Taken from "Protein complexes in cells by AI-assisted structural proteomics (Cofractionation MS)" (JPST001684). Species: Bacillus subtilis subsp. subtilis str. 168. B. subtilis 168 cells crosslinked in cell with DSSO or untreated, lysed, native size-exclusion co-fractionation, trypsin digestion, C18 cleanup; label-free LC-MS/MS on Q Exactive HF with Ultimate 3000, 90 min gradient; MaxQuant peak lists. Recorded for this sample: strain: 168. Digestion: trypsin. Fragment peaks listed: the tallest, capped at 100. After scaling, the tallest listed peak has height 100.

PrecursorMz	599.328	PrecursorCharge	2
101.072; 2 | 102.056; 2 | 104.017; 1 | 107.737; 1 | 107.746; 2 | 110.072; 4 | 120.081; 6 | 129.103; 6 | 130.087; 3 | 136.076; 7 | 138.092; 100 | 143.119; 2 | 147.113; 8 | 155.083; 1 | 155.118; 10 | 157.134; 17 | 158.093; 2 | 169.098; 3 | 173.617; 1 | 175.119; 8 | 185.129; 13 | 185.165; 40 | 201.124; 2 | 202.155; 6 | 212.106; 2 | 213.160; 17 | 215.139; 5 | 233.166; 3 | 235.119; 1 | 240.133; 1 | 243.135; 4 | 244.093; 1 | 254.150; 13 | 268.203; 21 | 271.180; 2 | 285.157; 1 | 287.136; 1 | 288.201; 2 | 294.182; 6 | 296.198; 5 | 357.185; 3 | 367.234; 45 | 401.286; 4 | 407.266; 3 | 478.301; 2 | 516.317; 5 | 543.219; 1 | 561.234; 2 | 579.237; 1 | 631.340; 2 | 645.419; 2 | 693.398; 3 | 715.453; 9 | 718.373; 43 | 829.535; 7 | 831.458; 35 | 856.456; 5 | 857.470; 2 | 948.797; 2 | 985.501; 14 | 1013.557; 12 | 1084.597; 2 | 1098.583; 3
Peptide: VLEYNTALFK (0.98)
Calculated monoisotopic mass: 1196.6441 Da; Intensity explained: 23%; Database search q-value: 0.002; Taxon: Bacillus subtilis; Measured neutral mass: 1196.641 Da; Order not shown by the fragments: N5-T6
Peak identities: a2 = 185.165; b2 = 213.160; y8 = 985.501; y1 = 147.113; immonium Y = 136.076; y1-H2O = 129.103; y2 = 294.182; immonium F = 120.081; y7 = 856.456; y9 = 1098.583; y6 = 693.398; y1-NH3 = 130.087; y3 = 407.266; immonium E = 102.056; y4 = 478.301; internal-NTA = 287.136